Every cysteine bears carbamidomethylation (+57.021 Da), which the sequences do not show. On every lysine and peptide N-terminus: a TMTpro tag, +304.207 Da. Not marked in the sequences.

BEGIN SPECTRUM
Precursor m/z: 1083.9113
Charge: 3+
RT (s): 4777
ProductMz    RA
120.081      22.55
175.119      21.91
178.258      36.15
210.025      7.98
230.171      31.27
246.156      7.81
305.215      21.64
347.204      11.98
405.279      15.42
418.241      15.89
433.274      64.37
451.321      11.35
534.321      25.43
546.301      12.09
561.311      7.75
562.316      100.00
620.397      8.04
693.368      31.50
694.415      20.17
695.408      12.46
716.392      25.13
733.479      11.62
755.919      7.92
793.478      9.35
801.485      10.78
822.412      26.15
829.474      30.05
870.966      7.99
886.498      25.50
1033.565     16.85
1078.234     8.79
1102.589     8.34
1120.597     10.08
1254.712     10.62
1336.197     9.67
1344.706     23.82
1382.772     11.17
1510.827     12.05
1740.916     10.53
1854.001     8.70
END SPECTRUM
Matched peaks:
| m/z | ion |
|---|---|
| 175.119 | y1 |
| 246.156 | y2 |
| 347.204 | y3 |
| 418.241 | y4 |
| 546.301 | y5 |
| 693.368 | y6 |
| 822.412 | y7 |
| 1254.712 | y8 |
| 1382.772 | y9 |
| 1510.827 | y10 |
| 755.919 | y10^2+ |
| 1740.916 | y12 |
| 870.966 | y12^2+ |
| 1854.001 | y13 |
| 1344.706 | y21^2+ |
| 433.274 | b1 |
| 562.316 | b2 |
| 716.392 | b4 |
| 829.474 | b5 |
| 886.498 | b6 |
| 1033.565 | b7 |
| 1120.597 | b8 |
| 1336.197 | y21-NH3^2+ |
| 1102.589 | b8-H2O |
| 405.279 | a1 |
| 534.321 | a2 |
| 1078.234 | p-NH3^3+ |
| 120.081 | imm(F) |
| 305.215 | whole tag |
Likeliest peptide: QEPGLGFSFELTEQQKEFQATAR
Assignment confidence: 99%
Other contenders: none
Explained intensity: 78%
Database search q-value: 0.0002
Taxon: Mus musculus

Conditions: Material from Mus musculus was analysed. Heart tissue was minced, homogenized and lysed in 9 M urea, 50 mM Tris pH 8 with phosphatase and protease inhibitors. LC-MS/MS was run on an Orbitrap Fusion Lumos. Sample conditions: material: heart. Digestion was done with trypsin. Instrument used: Orbitrap Fusion Lumos. Fragmentation used: HCD.